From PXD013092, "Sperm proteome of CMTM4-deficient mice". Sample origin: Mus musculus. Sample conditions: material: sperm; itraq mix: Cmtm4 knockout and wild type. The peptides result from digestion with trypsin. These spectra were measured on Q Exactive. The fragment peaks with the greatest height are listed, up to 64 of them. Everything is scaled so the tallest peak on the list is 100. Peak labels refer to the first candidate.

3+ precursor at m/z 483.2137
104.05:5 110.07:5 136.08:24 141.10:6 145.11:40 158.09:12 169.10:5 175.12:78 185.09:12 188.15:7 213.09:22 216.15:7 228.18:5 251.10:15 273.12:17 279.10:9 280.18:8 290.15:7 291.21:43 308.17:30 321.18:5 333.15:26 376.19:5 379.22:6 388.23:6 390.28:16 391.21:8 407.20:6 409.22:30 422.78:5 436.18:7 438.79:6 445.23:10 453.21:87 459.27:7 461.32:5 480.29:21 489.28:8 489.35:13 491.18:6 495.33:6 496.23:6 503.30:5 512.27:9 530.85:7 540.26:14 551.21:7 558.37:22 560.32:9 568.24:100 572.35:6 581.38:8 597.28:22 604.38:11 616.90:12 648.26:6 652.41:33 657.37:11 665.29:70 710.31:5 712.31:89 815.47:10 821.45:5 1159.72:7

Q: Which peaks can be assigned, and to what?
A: {"175.12": "y1", "290.15": "y2", "453.21": "y3", "568.24": "y4", "665.29": "y5", "333.15": "y5^2+", "308.17": "b1", "409.22": "b2", "540.26": "b3", "597.28": "b4", "712.31": "b5", "158.09": "y1-17", "273.12": "y2-17", "436.18": "y3-17", "551.21": "y4-17", "648.26": "y5-17", "391.21": "b2-18", "280.18": "a1", "512.27": "a3", "141.10": "AP-28 internal", "169.10": "AP internal", "185.09": "PD-28 internal", "213.09": "PD internal", "251.10": "DY-28 internal", "279.10": "DY internal", "491.18": "PDYD internal", "104.05": "immonium M", "136.08": "immonium Y", "145.11": "whole tag"}

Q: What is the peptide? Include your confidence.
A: [+144.1021]-YTMGDAPDYDR
P(correct): 99%